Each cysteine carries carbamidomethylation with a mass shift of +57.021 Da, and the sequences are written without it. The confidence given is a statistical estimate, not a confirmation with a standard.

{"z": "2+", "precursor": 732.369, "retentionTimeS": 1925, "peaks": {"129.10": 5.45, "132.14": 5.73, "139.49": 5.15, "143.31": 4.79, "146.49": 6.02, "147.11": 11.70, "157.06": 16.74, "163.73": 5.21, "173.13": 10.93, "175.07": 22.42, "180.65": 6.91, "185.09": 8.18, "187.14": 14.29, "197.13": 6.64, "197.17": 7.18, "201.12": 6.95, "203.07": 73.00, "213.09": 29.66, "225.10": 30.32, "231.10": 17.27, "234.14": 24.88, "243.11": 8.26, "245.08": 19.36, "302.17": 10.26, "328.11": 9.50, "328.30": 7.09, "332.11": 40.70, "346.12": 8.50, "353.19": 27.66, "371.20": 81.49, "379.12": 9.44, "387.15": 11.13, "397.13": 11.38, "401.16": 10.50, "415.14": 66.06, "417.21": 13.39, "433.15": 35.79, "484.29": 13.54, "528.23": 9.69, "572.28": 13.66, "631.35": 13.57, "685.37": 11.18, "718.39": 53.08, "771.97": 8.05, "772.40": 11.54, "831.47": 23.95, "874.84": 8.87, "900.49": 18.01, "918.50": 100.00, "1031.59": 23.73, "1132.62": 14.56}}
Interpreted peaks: 147.11 y1, 234.14 y2, 371.20 y3, 484.29 y4, 631.35 y5, 718.39 y6, 831.47 y7, 918.50 y8, 1031.59 y9, 1132.62 y10, 203.07 b2, 332.11 b3, 433.15 b4, 129.10 y1-H2O, 353.19 y3-H2O, 900.49 y8-H2O, 415.14 b4-H2O, 528.23 b5-H2O, 175.07 a2, 173.13 internal IS-CO, 201.12 internal IS, 213.09 internal ET-H2O, 225.10 internal HS, 231.10 internal ET, 245.08 internal DE, 302.17 internal TIS, 328.11 internal DET-H2O, 346.12 internal DET
Interpretation: SDETISISFIHSK [99%]
PTMs: none
Formula: C64H102N16O23
Calculated monoisotopic mass: 1462.7304 Da
Intensity explained: 79%
Backbone bonds with an ion: 11 of 12
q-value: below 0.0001
From protein: Galanin (Fjoh_2125, A5FI20)
Protein positions: 253-265
Organism: Flavobacterium johnsoniae
Observed mass: 1462.723 Da
Residues whose order the peaks leave open: S1-D2

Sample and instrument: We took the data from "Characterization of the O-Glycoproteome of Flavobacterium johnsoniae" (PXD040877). The origin of the sample is Flavobacterium johnsoniae UW101. Sample conditions: strain: UW101; material: soluble fraction; extract: SDS-PAGE gel bands, trypsin digest. The protease used was trypsin. Data acquired on Orbitrap Fusion Lumos.